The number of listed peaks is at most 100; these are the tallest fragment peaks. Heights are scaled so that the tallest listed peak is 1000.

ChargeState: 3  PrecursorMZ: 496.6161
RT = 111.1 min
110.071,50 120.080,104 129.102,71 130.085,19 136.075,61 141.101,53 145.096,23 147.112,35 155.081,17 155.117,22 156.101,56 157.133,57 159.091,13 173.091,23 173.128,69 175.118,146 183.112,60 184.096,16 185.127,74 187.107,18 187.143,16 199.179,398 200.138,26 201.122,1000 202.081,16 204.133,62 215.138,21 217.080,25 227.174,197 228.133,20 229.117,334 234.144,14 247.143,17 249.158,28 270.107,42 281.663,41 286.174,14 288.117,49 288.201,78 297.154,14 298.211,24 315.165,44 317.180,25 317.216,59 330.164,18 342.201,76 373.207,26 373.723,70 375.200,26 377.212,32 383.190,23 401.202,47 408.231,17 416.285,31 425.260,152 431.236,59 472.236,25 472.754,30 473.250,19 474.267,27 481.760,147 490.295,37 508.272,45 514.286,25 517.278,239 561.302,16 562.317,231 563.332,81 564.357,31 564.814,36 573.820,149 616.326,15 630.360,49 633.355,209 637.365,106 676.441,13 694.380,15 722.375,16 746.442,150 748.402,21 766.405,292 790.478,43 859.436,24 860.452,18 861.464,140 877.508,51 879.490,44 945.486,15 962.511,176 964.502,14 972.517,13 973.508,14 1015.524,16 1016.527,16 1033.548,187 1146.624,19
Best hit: DIILATDLAHHLR, 99%
Precursor error: +0.6 ppm; Backbone bonds with an ion: 11 of 12; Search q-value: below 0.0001; Neutral mass: 1486.826 Da
Peak annotations:
ion	m/z
y1 +R	175.118
y2 +L	288.201
y3 +H	425.260
y4 +H	562.317
y4++	281.663
y5 +A	633.355
y5++	317.180
y6 +L	746.442
y6++	373.723
y7 +D	861.464
y7++	431.236
y8 +T	962.511
y8++	481.760
y9 +A	1033.548
y9++	517.278
y10 +L	1146.624
y10++	573.820
y11++ +I	630.360
b2 +DI	229.117
b3 +I	342.201
y3-NH3	408.231
y5-NH3	616.326
y8-NH3	945.486
y8-H2O++	472.754
y8-NH3++	473.250
y9-NH3	1016.527
y9-H2O++	508.272
y10-H2O++	564.814
a2	201.122
int AT-CO	145.096
int AT-H2O	155.081
int LA-CO	157.133
int AT	173.091
int LA	185.127
int II-CO	199.179
int TD	217.080
int II	227.174
int ATD-H2O	270.107
int LAT	286.174
int ATD	288.117
int ILA	298.211
int TDL	330.164
int LATD	401.202
imm(H)	110.071

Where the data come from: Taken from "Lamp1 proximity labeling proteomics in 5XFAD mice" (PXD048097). The sample under study is from Mus musculus. The sample: treatment: proximity labeling with Lamp1 bait. Digestion of the proteins employed trypsin. Spectra were recorded on Q Exactive using HCD fragmentation.